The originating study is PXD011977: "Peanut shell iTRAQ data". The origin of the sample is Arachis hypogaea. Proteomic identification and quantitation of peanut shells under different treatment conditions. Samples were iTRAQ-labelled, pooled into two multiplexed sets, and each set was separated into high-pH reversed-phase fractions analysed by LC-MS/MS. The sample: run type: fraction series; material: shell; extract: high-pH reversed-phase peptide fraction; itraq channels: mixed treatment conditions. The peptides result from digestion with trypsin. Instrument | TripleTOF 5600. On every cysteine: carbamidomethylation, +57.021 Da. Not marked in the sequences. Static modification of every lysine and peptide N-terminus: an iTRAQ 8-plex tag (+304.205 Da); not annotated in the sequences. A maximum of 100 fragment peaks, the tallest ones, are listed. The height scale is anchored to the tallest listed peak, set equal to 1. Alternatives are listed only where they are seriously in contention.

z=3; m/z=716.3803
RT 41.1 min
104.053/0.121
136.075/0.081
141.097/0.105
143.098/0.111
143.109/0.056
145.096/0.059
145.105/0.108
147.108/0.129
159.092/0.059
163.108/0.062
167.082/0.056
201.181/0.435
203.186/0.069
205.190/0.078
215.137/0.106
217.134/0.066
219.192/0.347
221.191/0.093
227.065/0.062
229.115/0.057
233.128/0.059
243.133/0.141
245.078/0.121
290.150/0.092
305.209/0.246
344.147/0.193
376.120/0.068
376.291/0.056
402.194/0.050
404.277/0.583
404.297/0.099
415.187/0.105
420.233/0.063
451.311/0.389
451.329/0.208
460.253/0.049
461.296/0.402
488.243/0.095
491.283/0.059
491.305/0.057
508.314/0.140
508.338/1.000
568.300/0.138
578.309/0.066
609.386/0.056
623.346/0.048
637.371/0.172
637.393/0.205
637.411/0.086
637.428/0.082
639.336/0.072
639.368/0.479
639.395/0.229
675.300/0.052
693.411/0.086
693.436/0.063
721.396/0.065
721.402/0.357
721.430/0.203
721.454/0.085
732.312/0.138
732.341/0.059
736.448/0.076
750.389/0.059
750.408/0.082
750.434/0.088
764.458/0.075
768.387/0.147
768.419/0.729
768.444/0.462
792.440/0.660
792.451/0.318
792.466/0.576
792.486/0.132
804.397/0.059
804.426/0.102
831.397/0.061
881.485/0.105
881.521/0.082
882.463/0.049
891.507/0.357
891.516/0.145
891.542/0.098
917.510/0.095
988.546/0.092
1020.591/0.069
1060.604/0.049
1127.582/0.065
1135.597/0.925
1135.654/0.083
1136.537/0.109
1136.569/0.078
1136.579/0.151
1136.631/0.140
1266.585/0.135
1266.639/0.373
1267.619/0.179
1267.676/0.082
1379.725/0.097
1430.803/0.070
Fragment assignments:
451.311 y1 +K
508.338 y2 +G
639.368 y3 +M
768.419 y4 +E
881.521 y5 +I
1127.582 y7 +DM
404.277 b1 +V
461.296 b2 +G
721.430 b4 +PY
792.451 b5 +A
891.516 b6 +V
1135.597 b8 +ED
1266.639 b9 +M
1379.725 b10 +I
491.305 y2-NH3
750.408 y4-H2O
376.291 a1
764.458 a5
675.300 int. PYAVED
104.053 M immonium
136.075 Y immonium
305.209 whole tag
Likeliest peptide: VGPYAVEDMIEMGK [99%]
Modifications: only the fixed ones | Theoretical neutral mass: 2146.1264 Da | Mass error: -3.4 ppm | Intensity explained: 40% | Observed mass: 2146.119 Da | Order not shown by the fragments: P3-Y4